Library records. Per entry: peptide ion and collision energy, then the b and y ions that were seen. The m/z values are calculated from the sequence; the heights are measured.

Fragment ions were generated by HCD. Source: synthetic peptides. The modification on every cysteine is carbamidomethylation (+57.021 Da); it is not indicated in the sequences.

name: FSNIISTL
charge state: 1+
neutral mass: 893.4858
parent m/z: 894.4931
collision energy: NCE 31
#M/Z | rel_int | Annotation
233.150 | 600 | y2
235.108 | 800 | b2
320.182 | 200 | y3
349.151 | 9999 | b3
462.235 | 7402 | b4
575.319 | 1000 | b5
662.351 | 300 | b6

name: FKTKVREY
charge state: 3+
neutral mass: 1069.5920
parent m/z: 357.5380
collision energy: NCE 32
#M/Z | rel_int | Annotation
182.081 | 1600 | y1
253.160 | 200 | b4²⁺
276.171 | 1999 | b2
283.650 | 100 | y4²⁺
302.694 | 200 | b5²⁺
311.124 | 100 | y2
347.698 | 2199 | y5²⁺
377.218 | 700 | b3
380.745 | 3601 | b6²⁺
398.222 | 5200 | y6²⁺
445.266 | 900 | b7²⁺
462.269 | 9198 | y7²⁺
467.225 | 5000 | y3
505.313 | 100 | b4
566.293 | 9999 | y4
694.388 | 4899 | y5
795.436 | 6699 | y6

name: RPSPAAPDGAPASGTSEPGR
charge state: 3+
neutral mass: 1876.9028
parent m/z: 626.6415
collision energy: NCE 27
#M/Z | rel_int | Annotation
254.161 | 100 | b2
329.193 | 1000 | y3
396.704 | 200 | b8²⁺
425.214 | 1500 | b9²⁺
458.236 | 400 | y4
460.733 | 1899 | b10²⁺
479.733 | 9999 | y10²⁺
509.259 | 900 | b11²⁺
515.252 | 200 | y11²⁺
544.778 | 600 | b12²⁺
545.268 | 1200 | y5
580.320 | 2500 | b6
588.294 | 300 | b13²⁺
646.315 | 800 | y6
649.802 | 600 | y14²⁺
667.328 | 200 | b15²⁺
685.321 | 200 | y15²⁺
703.337 | 1999 | y7
790.369 | 2800 | y8
792.400 | 500 | b8
849.421 | 1800 | b9
861.406 | 1100 | y9
920.458 | 8700 | b10
958.459 | 3899 | y10
1088.548 | 200 | b12

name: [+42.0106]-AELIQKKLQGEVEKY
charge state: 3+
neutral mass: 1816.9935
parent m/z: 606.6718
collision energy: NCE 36
#M/Z | rel_int | Annotation
182.081 | 3000 | y1
243.098 | 9999 | b2
310.176 | 3798 | y2
356.182 | 7699 | b3
439.219 | 900 | y3
469.266 | 1600 | b4
483.803 | 400 | b8²⁺
538.287 | 700 | y4
611.346 | 900 | y10²⁺
640.864 | 500 | b11²⁺
675.375 | 700 | y11²⁺
724.351 | 1600 | y6
731.917 | 2099 | y12²⁺
754.920 | 400 | b13²⁺
788.459 | 1000 | y13²⁺
818.967 | 300 | b14²⁺
852.410 | 600 | y7
852.980 | 400 | y14²⁺
853.514 | 500 | b7
965.494 | 900 | y8
1093.589 | 1000 | y9
1221.684 | 800 | y10

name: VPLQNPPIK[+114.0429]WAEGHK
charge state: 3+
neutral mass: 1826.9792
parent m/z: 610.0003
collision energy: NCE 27
#M/Z | rel_int | Annotation
147.113 | 1851 | y1
197.128 | 2036 | b2
271.140 | 555 | y5²⁺
284.172 | 370 | y2
310.213 | 370 | b3
341.193 | 1482 | y3
438.271 | 741 | b4
470.236 | 1482 | y4
485.249 | 2592 | y7²⁺
541.273 | 4073 | y5
551.324 | 741 | b9²⁺
552.314 | 4629 | b5
590.317 | 1296 | y9²⁺
638.844 | 9999 | y10²⁺
644.364 | 555 | b10²⁺
649.367 | 1296 | b6
695.865 | 3702 | y11²⁺
727.352 | 7960 | y6
744.404 | 741 | b12²⁺
746.420 | 926 | b7
759.894 | 1851 | y12²⁺
816.436 | 3887 | y13²⁺
841.444 | 741 | b14²⁺
859.504 | 2036 | b8
864.963 | 4258 | y14²⁺
969.490 | 2036 | y7
1082.574 | 555 | y8
1179.627 | 741 | y9
1276.680 | 1482 | y10
1390.723 | 370 | y11

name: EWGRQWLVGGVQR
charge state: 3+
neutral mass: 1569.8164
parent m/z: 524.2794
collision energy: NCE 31
#M/Z | rel_int | Annotation
175.119 | 500 | y1
303.178 | 500 | y2
308.182 | 100 | y6²⁺
402.246 | 300 | y3
422.198 | 200 | b6²⁺
459.267 | 1200 | y4
478.741 | 300 | b7²⁺
516.289 | 9999 | y5
528.275 | 400 | b8²⁺
615.357 | 7299 | y6
628.355 | 2700 | y11²⁺
657.310 | 300 | b5
721.394 | 500 | y12²⁺
728.441 | 1000 | y7
843.390 | 1100 | b6
956.474 | 1000 | b7

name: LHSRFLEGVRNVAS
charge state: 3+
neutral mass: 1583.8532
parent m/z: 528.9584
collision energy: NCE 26
#M/Z | rel_int | Annotation
106.050 | 1528 | y1
177.087 | 972 | y2
251.150 | 3193 | b2
276.155 | 139 | y3
321.180 | 139 | b5²⁺
377.722 | 972 | b6²⁺
442.243 | 1389 | b7²⁺
470.754 | 278 | b8²⁺
494.283 | 6113 | b4
520.288 | 2221 | b9²⁺
546.299 | 278 | y5
598.338 | 139 | b10²⁺
624.346 | 278 | y11²⁺
655.360 | 417 | b11²⁺
667.862 | 9999 | y12²⁺
702.389 | 972 | y7
704.894 | 3471 | b12²⁺
736.392 | 1805 | y13²⁺
740.413 | 3889 | b13²⁺
831.432 | 555 | y8